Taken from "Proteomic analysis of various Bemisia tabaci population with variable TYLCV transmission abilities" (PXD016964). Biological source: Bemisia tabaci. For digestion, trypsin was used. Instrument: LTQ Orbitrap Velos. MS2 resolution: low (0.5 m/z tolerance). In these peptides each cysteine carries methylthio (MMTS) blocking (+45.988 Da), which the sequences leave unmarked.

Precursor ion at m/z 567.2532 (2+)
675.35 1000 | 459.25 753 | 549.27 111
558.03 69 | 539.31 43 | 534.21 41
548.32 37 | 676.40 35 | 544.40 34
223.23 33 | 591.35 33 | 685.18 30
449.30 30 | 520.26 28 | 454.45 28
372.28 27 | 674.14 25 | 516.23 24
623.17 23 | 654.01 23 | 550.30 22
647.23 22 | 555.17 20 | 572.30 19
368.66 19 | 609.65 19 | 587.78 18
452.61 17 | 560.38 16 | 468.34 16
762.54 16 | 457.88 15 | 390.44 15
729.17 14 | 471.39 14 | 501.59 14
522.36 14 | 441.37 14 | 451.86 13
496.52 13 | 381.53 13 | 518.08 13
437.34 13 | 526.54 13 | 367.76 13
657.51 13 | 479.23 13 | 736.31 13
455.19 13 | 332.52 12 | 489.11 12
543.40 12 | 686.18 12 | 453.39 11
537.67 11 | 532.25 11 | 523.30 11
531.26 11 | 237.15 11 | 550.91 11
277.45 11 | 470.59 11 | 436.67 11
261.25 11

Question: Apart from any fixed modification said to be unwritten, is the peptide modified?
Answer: Nope.

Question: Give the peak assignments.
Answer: b6 at 675.35, y4 at 459.25, b6 13C at 676.40, b5-18 at 544.40, y2 at 223.23, b4 at 449.30, y3 at 372.28

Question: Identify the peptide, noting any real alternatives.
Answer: LGDYLISCGF (confidence 0.98)

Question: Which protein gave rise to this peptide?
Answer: Profilin (BEMITA_LOCUS8939, A0A9P0AF19), residues 117 to 126.

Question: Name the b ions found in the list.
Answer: b4 and b6.

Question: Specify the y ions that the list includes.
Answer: y2, y3 and y4.